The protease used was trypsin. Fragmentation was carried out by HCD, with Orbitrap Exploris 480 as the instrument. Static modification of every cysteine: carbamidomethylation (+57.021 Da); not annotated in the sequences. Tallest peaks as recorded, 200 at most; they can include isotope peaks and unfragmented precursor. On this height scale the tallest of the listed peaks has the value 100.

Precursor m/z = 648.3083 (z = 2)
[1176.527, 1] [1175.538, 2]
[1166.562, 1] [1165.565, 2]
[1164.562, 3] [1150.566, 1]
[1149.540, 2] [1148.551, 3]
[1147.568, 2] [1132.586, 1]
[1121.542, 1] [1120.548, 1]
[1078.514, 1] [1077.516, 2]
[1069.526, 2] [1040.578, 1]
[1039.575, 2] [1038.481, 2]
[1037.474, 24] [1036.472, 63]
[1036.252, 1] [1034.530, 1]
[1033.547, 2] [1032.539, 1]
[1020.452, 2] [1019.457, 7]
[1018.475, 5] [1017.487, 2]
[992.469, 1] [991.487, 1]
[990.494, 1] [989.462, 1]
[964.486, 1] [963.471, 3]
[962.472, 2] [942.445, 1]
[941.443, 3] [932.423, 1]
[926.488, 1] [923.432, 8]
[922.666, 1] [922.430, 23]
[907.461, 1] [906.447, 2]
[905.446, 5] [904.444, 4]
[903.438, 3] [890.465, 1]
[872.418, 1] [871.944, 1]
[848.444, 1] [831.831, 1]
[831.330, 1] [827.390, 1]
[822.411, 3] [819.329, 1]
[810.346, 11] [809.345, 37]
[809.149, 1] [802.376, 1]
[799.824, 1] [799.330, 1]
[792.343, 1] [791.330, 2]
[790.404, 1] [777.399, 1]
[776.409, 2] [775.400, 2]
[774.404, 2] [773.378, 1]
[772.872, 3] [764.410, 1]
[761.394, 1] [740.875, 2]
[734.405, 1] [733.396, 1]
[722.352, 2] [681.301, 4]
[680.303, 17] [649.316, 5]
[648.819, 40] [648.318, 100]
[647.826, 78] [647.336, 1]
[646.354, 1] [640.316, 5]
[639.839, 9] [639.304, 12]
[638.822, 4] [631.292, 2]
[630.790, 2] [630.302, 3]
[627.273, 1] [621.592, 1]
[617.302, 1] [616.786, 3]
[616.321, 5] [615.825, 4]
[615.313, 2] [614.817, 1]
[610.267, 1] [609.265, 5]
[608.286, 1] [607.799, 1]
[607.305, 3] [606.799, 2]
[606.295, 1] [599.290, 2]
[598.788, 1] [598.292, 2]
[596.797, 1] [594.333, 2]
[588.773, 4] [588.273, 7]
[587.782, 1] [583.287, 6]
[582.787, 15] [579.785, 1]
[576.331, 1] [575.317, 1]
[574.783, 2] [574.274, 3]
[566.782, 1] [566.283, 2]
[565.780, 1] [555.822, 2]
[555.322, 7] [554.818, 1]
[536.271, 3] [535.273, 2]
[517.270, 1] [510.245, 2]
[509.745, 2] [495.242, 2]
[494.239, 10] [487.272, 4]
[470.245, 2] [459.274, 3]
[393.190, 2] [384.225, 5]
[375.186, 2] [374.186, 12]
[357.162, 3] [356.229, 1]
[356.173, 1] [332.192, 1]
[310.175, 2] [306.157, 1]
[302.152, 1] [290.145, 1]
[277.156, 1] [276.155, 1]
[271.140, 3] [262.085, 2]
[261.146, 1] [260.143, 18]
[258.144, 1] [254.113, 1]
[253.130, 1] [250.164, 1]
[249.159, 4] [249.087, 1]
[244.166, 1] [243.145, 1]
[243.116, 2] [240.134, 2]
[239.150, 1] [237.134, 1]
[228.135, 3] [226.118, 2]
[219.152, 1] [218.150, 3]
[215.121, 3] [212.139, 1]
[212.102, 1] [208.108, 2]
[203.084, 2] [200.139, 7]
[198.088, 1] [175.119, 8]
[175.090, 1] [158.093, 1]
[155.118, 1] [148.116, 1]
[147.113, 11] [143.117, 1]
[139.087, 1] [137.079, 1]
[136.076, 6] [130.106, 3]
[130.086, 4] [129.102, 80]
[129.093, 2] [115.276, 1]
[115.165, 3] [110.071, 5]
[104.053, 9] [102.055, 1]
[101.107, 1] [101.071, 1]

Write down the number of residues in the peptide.
Number of residues: 11.

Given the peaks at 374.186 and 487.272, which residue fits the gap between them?
Measured gap 113.086 versus residue mass 113.084: a match to leucine or isoleucine (L/I).

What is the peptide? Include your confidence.
MKNIEADTSMR (confidence 99%)

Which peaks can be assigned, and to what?
101.11 (K immonium), 102.06 (E immonium), 104.05 (M immonium), 158.09 (y1-17), 175.12 (y1), 200.14 (int(NI-28)), 228.14 (int(NI)), 243.12 (b2-17), 243.15 (int(KN)), 260.14 (b2), 261.15 (b2 isotope), 306.16 (y2), 356.17 (b3-18), 356.23 (int(KNI)), 357.16 (b3-17), 374.19 (b3), 375.19 (b3 isotope), 393.19 (y3), 459.27 (a4), 470.25 (b4-17), 487.27 (b4), 494.24 (y4), 495.24 (y4 isotope), 574.27 (y10-17^2+), 582.79 (y10^2+), 583.29 (y10^2+ isotope), 599.29 (b5-17), 609.27 (y5), 610.27 (y5 isotope), 639.30 (prec-18^2+), 680.30 (y6), 681.30 (y6 isotope), 791.33 (y7-18), 802.38 (b7), 809.35 (y7), 810.35 (y7 isotope), 922.43 (y8), 923.43 (y8 isotope), 1036.47 (y9), 1037.47 (y9 isotope), 1038.48 (y9 2nd isotope), 1164.56 (y10), 1165.57 (y10 isotope), 1166.56 (y10 2nd isotope)

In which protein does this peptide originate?
Flotillin-like protein FloA (floA, Q89Z22, Bacteroides thetaiotaomicron), residues 305 to 315 (not unique: other genes encoding it, 3).

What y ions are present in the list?
y1, y2, y3, y4, y5, y6, y7, y8, y9 and y10.

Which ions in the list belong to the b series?
b2, b3, b4 and b7.